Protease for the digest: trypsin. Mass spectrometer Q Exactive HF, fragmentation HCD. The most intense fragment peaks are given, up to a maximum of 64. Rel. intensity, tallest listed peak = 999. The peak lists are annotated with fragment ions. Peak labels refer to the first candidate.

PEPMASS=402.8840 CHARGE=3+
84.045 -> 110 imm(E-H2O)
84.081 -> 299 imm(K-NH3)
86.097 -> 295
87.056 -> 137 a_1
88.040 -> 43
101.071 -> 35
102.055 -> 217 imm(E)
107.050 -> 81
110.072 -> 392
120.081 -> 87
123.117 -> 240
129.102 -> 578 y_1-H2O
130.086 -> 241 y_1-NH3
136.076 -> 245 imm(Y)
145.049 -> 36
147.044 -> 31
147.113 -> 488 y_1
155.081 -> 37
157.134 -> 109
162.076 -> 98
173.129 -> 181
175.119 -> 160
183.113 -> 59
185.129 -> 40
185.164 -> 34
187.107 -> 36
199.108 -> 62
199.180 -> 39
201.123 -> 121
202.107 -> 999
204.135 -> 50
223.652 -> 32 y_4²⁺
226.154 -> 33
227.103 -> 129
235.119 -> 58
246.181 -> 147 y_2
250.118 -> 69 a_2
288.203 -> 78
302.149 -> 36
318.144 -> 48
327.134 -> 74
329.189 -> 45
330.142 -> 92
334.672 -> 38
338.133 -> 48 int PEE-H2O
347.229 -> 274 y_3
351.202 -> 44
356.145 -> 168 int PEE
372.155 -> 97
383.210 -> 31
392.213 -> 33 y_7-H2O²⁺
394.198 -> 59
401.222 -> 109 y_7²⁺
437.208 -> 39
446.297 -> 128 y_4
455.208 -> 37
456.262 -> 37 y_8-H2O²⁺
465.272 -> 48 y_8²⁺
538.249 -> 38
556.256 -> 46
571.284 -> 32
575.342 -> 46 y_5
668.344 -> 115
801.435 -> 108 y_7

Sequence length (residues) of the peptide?
Residue count: 10.

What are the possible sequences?
NYKPEEVTVK
Estimated probability: 0.99

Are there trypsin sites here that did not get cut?
No missed sites.

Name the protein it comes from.
SHSP domain-containing protein (hsp-25, Q17849, Caenorhabditis elegans), residues 147 to 156.

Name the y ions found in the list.
y1, y2, y3, y4, y5, y7 and y8.